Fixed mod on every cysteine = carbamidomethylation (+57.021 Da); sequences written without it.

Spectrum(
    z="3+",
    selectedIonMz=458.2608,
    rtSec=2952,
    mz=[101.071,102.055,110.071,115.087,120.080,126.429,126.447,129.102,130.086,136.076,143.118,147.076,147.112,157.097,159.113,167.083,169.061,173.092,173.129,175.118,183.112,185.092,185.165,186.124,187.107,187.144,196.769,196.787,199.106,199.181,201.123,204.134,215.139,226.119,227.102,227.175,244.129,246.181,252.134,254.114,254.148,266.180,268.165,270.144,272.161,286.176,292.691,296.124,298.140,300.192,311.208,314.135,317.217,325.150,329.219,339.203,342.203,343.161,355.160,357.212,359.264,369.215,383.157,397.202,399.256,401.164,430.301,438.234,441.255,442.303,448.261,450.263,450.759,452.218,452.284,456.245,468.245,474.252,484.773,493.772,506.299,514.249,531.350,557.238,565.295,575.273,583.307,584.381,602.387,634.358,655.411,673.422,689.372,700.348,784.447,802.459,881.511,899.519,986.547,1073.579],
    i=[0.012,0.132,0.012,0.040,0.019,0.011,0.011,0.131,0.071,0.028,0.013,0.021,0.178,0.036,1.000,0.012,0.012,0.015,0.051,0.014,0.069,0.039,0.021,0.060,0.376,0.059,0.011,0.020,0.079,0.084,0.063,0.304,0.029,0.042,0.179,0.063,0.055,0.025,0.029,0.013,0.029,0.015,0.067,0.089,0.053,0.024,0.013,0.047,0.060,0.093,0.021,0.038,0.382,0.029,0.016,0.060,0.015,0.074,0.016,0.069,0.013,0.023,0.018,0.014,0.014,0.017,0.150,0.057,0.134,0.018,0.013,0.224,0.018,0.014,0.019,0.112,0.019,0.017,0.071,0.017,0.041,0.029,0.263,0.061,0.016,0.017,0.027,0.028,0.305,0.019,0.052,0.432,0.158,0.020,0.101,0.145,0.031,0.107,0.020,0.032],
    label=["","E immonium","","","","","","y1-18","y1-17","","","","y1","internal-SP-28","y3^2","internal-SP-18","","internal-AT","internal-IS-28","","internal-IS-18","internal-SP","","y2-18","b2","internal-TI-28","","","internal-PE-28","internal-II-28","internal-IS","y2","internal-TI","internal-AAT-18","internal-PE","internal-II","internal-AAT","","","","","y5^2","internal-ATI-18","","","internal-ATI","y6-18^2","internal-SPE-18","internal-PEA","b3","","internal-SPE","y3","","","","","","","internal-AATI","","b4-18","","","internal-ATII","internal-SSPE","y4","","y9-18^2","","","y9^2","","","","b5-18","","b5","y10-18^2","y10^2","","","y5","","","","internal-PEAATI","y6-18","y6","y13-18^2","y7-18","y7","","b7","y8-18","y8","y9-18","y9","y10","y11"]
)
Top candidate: SVISSPEAATIIGK - 0.99
Chemical formula: C60H105N15O21
Precursor mass error: -0.3 ppm
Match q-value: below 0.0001
Protein match: K Homology domain-containing protein (SMACR_04885, A0A8S8ZYY1)
Measured neutral mass: 1371.761 Da
Residues the ladder does not order: S1-V2

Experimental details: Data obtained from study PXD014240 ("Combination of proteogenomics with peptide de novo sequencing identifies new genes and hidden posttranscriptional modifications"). This one is from Sordaria macrospora. Experimental condition: strain: R19027 (wild type); genotype: wild type; genome: PRJNA391581; material: mycelium; time: 7 days; medium: BMM liquid medium; method: trypsin digestion, pH 8. Digested with trypsin.